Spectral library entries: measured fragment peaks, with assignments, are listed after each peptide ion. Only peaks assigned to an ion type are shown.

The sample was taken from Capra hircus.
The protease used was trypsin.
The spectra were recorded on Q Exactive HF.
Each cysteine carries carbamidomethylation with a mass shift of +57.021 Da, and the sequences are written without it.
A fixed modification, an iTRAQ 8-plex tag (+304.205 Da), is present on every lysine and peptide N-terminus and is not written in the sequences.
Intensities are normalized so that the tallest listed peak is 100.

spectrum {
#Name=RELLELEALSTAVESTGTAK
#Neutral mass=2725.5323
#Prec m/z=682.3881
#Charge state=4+
mass/charge	I(rel) [%]	label
102.055	8.2	immonium E
159.077	2.0	int. TG
161.092	1.8	int. ST-CO
171.076	6.9	int. ST-H2O
173.093	2.6	int. TA
189.088	2.1	int. ST
201.123	2.6	int. LS
229.118	2.9	int. VE
305.210	4.3	tag ion
314.171	1.9	int. LEA
331.709	4.1	y4-H2O++
382.233	1.7	y5-H2O++
451.315	18.8	y1
473.285	16.2	b5++
522.353	10.2	y2
529.828	16.2	b6++
594.349	67.9	b7++
620.859	2.3	b8-H2O++
623.398	5.8	y3
629.867	100.0	b8++
662.415	3.0	y4-H2O
680.416	10.1	y4
686.408	16.5	b9++
720.921	21.1	b10-H2O++
729.928	5.0	b10++
771.446	10.0	b11-H2O++
806.962	5.2	b12-H2O++
816.508	2.2	b4
868.501	3.2	y6
945.561	6.8	b5
1058.649	2.5	b6
1187.686	6.9	b7
1258.714	7.8	b8
}
Confidence: secure, 99%

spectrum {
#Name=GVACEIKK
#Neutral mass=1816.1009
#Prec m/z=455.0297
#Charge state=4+
mass/charge	I(rel) [%]	label
102.055	23.0	immonium E
133.043	39.7	immonium C(cam)
204.080	2.7	int. AC-CO
232.075	5.5	int. AC
262.086	6.5	int. CE-CO
290.081	12.8	int. CE
305.209	15.1	tag ion
361.118	3.8	int. ACE
362.230	100.0	b1
433.304	33.2	a2
442.309	36.2	y2++
451.315	39.7	y1
461.299	85.5	b2
498.852	14.9	y3++
504.342	5.2	a3
532.336	38.1	b3
554.366	3.0	y4-H2O++
563.374	7.4	y4++
643.388	3.0	y5++
664.371	5.3	a4
692.366	9.1	b4
}
Confidence: secure, 99%

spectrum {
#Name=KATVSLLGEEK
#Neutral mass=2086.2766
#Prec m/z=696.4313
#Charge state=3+
mass/charge	I(rel) [%]	label
305.208	25.1	tag ion
369.257	48.6	b1++
404.775	31.1	b2++
446.292	34.1	b3-H2O++
451.314	38.2	y1
455.298	46.0	b3++
495.830	9.8	b4-H2O++
504.834	41.8	b4++
539.344	84.7	b5-H2O++
548.348	100.0	b5++
580.354	19.2	y2
595.884	32.2	b6-H2O++
604.890	25.3	b6++
661.430	9.2	b7++
737.505	15.3	b1
766.420	48.4	y4
808.541	7.0	b2
879.510	21.9	y5
1008.654	6.9	b4
1077.679	8.3	b5-H2O
1095.687	9.7	b5
}
Confidence: secure, 99%

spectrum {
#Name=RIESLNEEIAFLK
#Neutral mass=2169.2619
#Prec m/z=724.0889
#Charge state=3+
mass/charge	I(rel) [%]	label
102.055	27.0	immonium E
191.119	9.3	int. AF-CO
219.113	5.5	int. AF
244.093	6.5	int. NE
259.092	7.9	int. EE
352.221	11.9	b3++
373.136	5.4	int. NEE
395.738	15.4	b4++
451.313	61.1	y1
452.282	9.4	b5++
500.788	6.2	b6-NH3++
509.301	64.8	b6++
564.400	29.7	y2
565.303	7.6	b7-NH3++
573.823	76.4	b7++
629.345	5.9	b8-H2O++
629.832	18.7	b8-NH3++
638.344	100.0	b8++
694.884	11.2	b9++
703.436	8.1	b3
711.466	17.2	y3
772.460	6.4	b4-H2O
773.447	7.6	b4-NH3
782.505	19.6	y4
790.467	7.7	b4
875.555	14.7	a5
895.580	4.9	y5
903.554	14.4	b5
1000.561	4.8	b6-NH3
1017.597	17.6	b6
1118.648	11.6	a7
1146.638	18.6	b7
1247.685	18.7	a8
1275.680	33.7	b8
}
Confidence: secure, 99%

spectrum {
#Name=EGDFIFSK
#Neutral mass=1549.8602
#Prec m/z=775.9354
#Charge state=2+
mass/charge	I(rel) [%]	label
305.211	16.0	tag ion
406.255	11.3	a1
434.252	48.6	b1
451.314	33.0	y1
491.273	17.9	b2
538.347	17.7	y2
606.300	100.0	b3
685.413	17.4	y3
753.368	61.3	b4
838.456	11.6	a5
866.454	36.5	b5
1013.519	15.1	b6
}
Confidence: secure, 99%

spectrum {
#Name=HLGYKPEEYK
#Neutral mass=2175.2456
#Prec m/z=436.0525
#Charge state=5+
mass/charge	I(rel) [%]	label
102.055	16.8	immonium E
110.071	35.9	immonium H
136.076	100.0	immonium Y
199.108	8.8	int. PE-CO
221.637	38.4	b1++
226.160	2.3	y1++
227.102	19.3	int. PE
278.180	10.5	b2++
305.209	21.5	tag ion
306.690	40.5	b3++
356.145	11.5	int. PEE
388.223	10.8	b4++
403.249	27.8	b5+++
414.273	9.4	a1
442.268	37.3	b1
451.314	39.9	y1
478.617	3.5	b7+++
555.355	3.0	b2
604.374	10.2	b5++
612.375	7.8	b3
614.380	8.9	y2
653.393	6.4	int. GYK
747.439	3.3	a4
766.473	2.8	int. LGYK
775.439	5.5	b4
}
Confidence: secure, 98%